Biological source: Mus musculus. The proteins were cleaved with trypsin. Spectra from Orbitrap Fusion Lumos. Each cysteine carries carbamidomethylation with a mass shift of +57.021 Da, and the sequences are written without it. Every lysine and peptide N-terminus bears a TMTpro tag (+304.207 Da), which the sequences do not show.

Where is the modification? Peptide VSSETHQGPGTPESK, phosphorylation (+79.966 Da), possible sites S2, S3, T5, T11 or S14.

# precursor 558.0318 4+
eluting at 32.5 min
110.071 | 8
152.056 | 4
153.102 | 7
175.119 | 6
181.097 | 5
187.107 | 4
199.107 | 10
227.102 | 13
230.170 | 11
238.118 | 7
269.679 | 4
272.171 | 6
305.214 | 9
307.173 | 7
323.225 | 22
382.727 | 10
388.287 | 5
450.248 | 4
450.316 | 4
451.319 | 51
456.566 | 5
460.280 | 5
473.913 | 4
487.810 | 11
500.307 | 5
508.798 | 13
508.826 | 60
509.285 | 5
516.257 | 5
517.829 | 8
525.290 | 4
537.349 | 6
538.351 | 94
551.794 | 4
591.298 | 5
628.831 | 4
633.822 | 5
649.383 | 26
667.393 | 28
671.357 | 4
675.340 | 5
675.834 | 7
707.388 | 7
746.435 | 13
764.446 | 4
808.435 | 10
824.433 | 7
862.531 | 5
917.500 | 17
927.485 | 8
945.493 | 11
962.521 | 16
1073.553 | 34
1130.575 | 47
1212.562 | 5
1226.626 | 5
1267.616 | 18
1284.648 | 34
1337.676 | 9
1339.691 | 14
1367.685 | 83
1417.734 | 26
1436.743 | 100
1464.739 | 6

T11 bears the modification, and the peptide is VSSETHQGPGT[+79.9663]PESK. T11 accounts for y4++ at 382.727, y2 at 538.351 and y3 at 667.393, which S14 cannot do. With the modification on T11 there is a fit to b7 at 1073.553, b8 at 1130.575 and b10 at 1284.648; with it on T5 there is not. The ions b7 at 1073.553, b8 at 1130.575 and b10 at 1284.648 fit T11 and not S3.

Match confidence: 99%
Ions assigned: 451.319 y1, 538.351 y2, 269.679 y2++, 667.393 y3, 764.446 y4, 382.727 y4++, 707.388 b4, 808.435 b5, 945.493 b6, 1073.553 b7, 1130.575 b8, 1284.648 b10, 649.383 y3-H2O, 746.435 y4-H2O, 927.485 b6-H2O, 1267.616 b10-NH3, 633.822 b10-H2O++, 1367.685 b11-H3PO4, 1464.739 b12-H3PO4, 917.500 a6, 199.107 int(PE-CO), 227.102 int(PE), 110.071 imm. H, 305.214 cleaved tag